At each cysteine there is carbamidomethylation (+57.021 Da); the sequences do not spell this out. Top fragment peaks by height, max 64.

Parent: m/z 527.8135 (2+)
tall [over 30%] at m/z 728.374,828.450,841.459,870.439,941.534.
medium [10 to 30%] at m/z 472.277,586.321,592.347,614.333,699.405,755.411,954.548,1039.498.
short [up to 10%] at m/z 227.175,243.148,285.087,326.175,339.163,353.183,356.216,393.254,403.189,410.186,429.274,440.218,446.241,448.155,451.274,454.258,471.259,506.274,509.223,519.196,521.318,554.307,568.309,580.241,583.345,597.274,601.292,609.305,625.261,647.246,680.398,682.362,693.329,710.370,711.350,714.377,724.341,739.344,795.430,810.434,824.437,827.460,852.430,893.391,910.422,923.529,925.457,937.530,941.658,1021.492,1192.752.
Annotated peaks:
227.175	b2
356.216	b3
440.218	int(NPLD)
472.277	y4
568.309	y5-H2O
583.345	b5
586.321	y5
680.398	b6
699.405	y6
810.434	y7-H2O
828.450	y7
923.529	y8-H2O
941.534	y8
Top candidate: LLEINPLDK [99%]
Calculated mass: 1053.6070 Da | Mass error: +5.1 ppm | Bonds covered: 6 of 8 | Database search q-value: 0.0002 | Neutral mass: 1053.612 Da | Order not fixed by the main ion series: L7-K9

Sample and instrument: The biological source of the sample is Phytophthora nicotianae. Protein cleavage by trypsin. The mass spectrometer used for acquisition was timsTOF Pro.